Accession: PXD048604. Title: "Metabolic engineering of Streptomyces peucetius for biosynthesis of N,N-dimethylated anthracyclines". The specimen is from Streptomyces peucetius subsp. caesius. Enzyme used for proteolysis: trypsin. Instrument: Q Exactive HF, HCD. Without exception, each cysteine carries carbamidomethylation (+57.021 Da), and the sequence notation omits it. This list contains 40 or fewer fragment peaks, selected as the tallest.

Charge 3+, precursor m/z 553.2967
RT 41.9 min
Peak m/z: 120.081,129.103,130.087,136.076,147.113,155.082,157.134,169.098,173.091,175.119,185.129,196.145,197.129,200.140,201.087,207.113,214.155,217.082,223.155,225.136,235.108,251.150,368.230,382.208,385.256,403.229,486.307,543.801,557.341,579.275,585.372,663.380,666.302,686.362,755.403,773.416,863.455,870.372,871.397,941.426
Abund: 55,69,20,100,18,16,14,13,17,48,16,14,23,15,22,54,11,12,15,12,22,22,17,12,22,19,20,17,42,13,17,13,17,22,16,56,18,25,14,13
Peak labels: 157.134 a2 | 175.119 y1 | 185.129 b2 | 368.230 y3-NH3 | 382.208 b4-H2O | 385.256 y3 | 486.307 y4 | 557.341 y5 | 755.403 y7-H2O | 773.416 y7
Match: LANTGDLTVSEATPLR
Chance of being right: 0.90
Modifications: none
Formula: C70H120N20O26
Monoisotopic mass: 1656.8683 Da
Cleavages seen: 6 of 15
From protein: Tricorn protease homolog (OGH68_11550, A0ABY6I7V6)
Protein positions: 448-463
Protein's organism: Streptomyces peucetius
Order not fixed by the main ion series: L1-A2, N3-V9, S10-E11, P14-L15